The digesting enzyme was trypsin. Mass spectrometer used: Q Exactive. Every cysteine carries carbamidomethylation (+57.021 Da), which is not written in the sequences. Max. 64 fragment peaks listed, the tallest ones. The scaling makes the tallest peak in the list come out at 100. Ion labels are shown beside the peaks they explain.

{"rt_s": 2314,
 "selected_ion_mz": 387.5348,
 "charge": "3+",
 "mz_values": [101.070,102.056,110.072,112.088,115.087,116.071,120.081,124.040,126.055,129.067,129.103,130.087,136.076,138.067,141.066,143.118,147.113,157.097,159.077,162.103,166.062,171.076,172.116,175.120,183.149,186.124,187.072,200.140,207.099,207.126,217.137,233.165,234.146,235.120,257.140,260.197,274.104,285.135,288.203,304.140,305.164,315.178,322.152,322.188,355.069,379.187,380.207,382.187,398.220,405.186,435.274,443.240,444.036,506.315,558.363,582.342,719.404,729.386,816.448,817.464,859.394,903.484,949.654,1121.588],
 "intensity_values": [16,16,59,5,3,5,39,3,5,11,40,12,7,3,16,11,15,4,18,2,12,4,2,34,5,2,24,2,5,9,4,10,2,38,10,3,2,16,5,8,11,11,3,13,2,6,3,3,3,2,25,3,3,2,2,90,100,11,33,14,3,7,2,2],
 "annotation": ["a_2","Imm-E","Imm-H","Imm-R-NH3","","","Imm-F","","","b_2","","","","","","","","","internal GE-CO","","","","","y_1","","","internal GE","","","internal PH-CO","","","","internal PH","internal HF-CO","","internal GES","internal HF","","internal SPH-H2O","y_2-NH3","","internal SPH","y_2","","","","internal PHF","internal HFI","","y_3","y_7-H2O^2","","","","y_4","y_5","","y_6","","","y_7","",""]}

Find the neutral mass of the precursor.
1159.583 Da, which is the difference m/z − 1.00728 multiplied by 3.

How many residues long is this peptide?
Residues: 10.

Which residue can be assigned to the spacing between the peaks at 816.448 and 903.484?
A residue mass of 87.032, that of serine (S), matches the observed gap of 87.036.

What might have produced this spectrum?
AGESPHFIFR (confident)

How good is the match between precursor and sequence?
That is an error of +4.4 ppm, since the calculated m/z is 387.5331.